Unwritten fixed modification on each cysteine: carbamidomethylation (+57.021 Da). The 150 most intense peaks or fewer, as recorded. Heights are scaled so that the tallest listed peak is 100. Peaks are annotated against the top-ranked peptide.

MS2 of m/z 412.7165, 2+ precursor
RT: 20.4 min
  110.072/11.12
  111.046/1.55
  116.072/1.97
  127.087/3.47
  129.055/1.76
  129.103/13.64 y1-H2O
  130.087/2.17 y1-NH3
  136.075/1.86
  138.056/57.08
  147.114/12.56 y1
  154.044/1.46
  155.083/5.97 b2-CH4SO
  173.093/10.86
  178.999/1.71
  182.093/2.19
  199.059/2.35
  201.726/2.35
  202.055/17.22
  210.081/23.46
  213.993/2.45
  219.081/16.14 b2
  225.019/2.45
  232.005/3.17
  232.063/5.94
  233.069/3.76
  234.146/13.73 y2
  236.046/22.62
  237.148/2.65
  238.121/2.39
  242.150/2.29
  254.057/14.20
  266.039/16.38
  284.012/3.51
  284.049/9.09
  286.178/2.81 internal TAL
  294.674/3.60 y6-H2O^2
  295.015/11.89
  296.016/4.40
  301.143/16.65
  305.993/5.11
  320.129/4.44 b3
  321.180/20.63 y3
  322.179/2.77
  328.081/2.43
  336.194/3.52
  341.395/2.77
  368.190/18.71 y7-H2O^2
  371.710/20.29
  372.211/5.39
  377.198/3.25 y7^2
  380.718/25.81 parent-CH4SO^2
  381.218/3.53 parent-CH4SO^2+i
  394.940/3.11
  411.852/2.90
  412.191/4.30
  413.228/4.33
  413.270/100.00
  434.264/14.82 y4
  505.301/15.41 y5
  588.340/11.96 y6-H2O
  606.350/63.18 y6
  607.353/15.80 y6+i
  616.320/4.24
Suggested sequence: AM(ox)TALSSK (almost certain, 99%)
Modifications: oxidation on M2 | Theoretical neutral mass: 823.4110 Da | Matched intensity: 39% | From protein: T-complex protein 1 subunit eta (CCT7, Q99832) | Measured neutral mass: 823.418 Da | Residues whose order the peaks leave open: none

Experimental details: The analysed material came from Homo sapiens. MS/MS fragmentation: HCD.